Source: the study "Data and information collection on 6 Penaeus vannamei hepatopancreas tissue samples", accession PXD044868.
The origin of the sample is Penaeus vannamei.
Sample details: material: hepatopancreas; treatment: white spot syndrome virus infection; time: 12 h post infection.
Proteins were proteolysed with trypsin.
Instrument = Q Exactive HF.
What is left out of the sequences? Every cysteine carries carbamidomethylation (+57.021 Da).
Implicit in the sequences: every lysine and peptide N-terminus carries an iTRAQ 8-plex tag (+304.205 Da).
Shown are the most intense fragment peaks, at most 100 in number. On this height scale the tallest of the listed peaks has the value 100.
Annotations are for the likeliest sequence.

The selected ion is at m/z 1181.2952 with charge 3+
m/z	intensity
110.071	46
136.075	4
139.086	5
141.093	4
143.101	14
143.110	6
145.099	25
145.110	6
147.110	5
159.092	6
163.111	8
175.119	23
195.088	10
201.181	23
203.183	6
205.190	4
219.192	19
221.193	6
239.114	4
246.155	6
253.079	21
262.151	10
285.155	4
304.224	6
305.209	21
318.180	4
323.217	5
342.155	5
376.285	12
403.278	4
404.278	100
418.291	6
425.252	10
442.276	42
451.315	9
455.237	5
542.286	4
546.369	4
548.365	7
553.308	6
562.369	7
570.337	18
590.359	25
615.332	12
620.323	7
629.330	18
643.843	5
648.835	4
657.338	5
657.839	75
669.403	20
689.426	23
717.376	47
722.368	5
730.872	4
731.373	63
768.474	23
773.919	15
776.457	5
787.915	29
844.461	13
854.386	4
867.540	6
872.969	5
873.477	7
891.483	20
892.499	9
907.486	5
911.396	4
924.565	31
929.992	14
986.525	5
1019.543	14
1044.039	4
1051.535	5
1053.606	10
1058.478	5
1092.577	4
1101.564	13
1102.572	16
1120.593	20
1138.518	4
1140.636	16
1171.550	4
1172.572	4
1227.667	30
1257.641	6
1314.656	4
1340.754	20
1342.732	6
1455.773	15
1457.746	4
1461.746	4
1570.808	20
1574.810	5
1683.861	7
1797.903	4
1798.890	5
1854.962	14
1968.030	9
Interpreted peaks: 110.071 (imm H), 159.092 (imm W), 175.119 (y1), 195.088 (internal HG), 239.114 (internal TH), 246.155 (y2), 285.155 (internal LGN), 305.209 (cleaved tag), 318.180 (internal GFI), 342.155 (internal HGF), 376.285 (a1), 404.278 (b1), 425.252 (y4-NH3), 442.276 (y4), 455.237 (internal HGFI), 553.308 (y5-NH3), 562.369 (a2), 570.337 (y5), 590.359 (b2), 620.323 (b8-H2O^2), 629.330 (b8^2), 648.835 (b9-H2O^2), 657.839 (b9^2), 669.403 (y6), 689.426 (b3), 722.368 (b10-H2O^2), 731.373 (b10^2), 768.474 (y7), 776.457 (b4), 787.915 (b11^2), 844.461 (b12^2), 867.540 (y8), 872.969 (b13^2), 873.477 (b5-H2O), 891.483 (b5), 924.565 (y9), 929.992 (b14^2), 986.525 (b15^2), 1019.543 (b6), 1044.039 (b16^2), 1053.606 (y10), 1101.564 (b17^2), 1102.572 (b7-H2O), 1120.593 (b7), 1140.636 (y11), 1227.667 (y12), 1257.641 (b8), 1314.656 (b9), 1340.754 (y13), 1455.773 (y14), 1461.746 (b10), 1570.808 (y15), 1574.810 (b11), 1683.861 (y16), 1797.903 (y17), 1854.962 (y18), 1968.030 (y19)
Peptide call: VWVSDQTHGFILGNIDDLSSEGVVVQPVAR
How sure: near certain
Mods: only the fixed ones
Precursor error: +3.3 ppm
Share of listed intensity explained: 73%
From protein: Myosin heavy chain 95F (C7M84_004924, A0A3R7N3Q3)
Residues: 7-36
Taxon: Penaeus vannamei
Neutral mass: 3540.864 Da